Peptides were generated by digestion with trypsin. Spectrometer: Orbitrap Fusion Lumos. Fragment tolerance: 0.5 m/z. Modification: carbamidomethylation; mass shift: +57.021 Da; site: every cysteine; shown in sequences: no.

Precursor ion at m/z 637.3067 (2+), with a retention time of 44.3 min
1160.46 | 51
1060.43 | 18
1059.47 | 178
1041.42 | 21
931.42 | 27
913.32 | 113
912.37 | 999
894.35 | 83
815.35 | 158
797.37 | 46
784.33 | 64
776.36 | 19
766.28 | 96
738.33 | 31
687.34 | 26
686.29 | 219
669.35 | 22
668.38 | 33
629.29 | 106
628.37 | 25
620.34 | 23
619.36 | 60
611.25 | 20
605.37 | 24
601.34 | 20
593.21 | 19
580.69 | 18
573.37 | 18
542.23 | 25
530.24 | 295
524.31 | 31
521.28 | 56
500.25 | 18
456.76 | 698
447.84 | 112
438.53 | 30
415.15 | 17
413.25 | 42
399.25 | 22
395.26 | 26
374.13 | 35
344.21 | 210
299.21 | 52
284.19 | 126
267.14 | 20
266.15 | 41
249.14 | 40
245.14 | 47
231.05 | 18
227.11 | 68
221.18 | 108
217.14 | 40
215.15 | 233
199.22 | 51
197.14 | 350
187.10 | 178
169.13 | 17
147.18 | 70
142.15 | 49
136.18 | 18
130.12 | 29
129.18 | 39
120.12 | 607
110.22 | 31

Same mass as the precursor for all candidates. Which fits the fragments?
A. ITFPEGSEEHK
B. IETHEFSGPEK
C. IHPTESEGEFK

A: ITFPEGSEEHK.

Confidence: 99%
Peak annotations:
912.37 y8
456.76 y8++
120.12 imm. F
197.14 b2-H2O
530.24 y9++
215.15 b2
686.29 y6
344.21 b3-H2O
1059.47 y9
187.10 a2
815.35 y7
284.19 y2
913.32 y8 13C
447.84 y8-H2O++
629.29 y5
894.35 y8-H2O
147.18 y1
521.28 y9-H2O++
1160.46 y10
797.37 y7-H2O
413.25 y3
266.15 y2-H2O
129.18 y1-H2O
668.38 y6-H2O
524.31 y4-H2O
687.34 y6 13C
395.26 y3-H2O
542.23 y4
1041.42 y9-H2O
611.25 y5-H2O
1060.43 y9 13C